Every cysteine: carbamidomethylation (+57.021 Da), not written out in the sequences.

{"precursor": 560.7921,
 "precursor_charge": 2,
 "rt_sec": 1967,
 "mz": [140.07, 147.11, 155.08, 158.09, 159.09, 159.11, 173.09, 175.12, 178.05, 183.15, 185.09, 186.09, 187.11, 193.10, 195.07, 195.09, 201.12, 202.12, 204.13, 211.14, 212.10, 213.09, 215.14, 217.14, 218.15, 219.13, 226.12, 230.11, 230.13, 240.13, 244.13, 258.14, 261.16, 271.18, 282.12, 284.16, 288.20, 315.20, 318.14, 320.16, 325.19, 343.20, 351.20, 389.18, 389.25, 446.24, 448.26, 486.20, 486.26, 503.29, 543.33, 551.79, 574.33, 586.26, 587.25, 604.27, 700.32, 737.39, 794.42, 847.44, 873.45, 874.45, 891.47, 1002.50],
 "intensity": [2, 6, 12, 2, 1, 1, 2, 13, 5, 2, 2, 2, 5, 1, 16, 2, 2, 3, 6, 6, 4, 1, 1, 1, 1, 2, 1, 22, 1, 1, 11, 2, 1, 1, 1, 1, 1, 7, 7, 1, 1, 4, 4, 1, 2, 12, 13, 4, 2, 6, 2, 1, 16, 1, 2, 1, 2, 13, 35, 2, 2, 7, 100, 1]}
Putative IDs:
- TQPGYANTLR | 99%
Formula: C48H77N15O16; Termini: one end was not made by the enzyme; Order not shown by the fragments: T1-Q2
Ions assigned: y1 +R (175.12) | y2 +L (288.20) | y3 +T (389.25) | y4 +N (503.29) | y5 +A (574.33) | y6 +Y (737.39) | y7 +G (794.42) | y8 +P (891.47) | y8^2 (446.24) | b2 +TQ (230.11) | y1-NH3 (158.09) | y2-NH3 (271.18) | y8-H2O (873.45) | y9-NH3 (1002.50) | b2-H2O (212.10) | b2-NH3 (213.09) | a2 (202.12) | precursor-H2O^2 (551.79) | internal PG (155.08) | internal AN (186.09) | internal TL (215.14) | internal QP (226.12) | internal PGY (318.14) | internal PGYA (389.18) | internal PGYANT (604.27)

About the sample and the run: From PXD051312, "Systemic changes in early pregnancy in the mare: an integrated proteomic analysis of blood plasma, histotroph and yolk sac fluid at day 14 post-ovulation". The sample was prepared from Equus caballus. Proteins were subjected to digestion with trypsin. Precursor fragmentation: HCD.